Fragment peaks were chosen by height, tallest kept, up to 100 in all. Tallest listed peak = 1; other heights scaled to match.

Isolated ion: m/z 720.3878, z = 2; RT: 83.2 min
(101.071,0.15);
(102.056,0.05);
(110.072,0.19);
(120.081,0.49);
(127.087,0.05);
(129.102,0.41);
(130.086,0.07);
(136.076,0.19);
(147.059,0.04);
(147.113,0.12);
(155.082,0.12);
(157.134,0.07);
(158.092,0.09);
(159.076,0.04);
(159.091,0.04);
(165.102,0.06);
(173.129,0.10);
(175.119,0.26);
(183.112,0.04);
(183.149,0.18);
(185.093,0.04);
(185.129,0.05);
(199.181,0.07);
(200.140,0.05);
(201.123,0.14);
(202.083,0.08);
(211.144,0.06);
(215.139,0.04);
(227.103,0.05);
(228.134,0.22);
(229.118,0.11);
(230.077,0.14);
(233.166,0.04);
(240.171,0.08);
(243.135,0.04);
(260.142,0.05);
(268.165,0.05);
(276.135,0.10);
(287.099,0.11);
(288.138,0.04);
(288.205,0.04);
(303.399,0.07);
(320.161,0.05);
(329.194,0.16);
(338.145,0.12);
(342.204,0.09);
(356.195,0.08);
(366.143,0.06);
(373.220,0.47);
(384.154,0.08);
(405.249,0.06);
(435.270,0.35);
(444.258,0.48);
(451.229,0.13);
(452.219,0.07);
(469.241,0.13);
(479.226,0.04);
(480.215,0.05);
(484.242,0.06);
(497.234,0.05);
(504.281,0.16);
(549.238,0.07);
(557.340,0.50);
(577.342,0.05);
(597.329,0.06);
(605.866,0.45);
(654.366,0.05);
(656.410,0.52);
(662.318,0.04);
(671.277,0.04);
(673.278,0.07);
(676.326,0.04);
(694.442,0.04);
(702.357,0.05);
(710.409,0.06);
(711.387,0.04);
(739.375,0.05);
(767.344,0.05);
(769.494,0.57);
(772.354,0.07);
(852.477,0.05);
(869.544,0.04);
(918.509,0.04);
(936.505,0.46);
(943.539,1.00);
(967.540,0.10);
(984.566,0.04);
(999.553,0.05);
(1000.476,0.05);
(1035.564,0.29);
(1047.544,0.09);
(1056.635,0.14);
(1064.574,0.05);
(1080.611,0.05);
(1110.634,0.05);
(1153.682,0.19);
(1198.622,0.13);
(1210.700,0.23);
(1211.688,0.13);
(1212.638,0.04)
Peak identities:
127.087  internal-GP-CO
155.082  internal-GP
157.134  internal-LA-CO
158.092  y1-NH3
175.119  y1
183.149  internal-PI-CO
185.129  internal-LA
202.083  a2
211.144  internal-PI
230.077  b2
260.142  internal-IC[+71.0371]-CO
268.165  internal-GPI
287.099  b3
288.138  internal-IC[+71.0371]
356.195  y3-NH3
366.143  b4-H2O
373.220  y3
384.154  b4
444.258  y4
469.241  a5
479.226  b5-H2O
497.234  b5
557.340  y5
577.342  y10 2+
654.366  y12-H2O 2+
656.410  y6
671.277  b6
711.387  parent-H2O 2+
769.494  y7
943.539  y8
1056.635  y9
1153.682  y10
1210.700  y11
Peptide call: [+57.0215]-GDGPIC[+71.0371]LVLAPTR (0.65)
Observed mass: 1438.761 Da

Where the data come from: organism=Homo sapiens. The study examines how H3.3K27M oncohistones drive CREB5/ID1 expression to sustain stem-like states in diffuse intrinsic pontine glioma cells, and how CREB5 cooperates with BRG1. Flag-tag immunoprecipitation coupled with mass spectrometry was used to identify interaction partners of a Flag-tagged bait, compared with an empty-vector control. Sample details: material: anti-Flag immunoprecipitate from whole-cell lysate; extract: Flag affinity pull-down, SDS-PAGE gel bands. The digesting enzyme was trypsin. Setup: Q Exactive HF, HCD.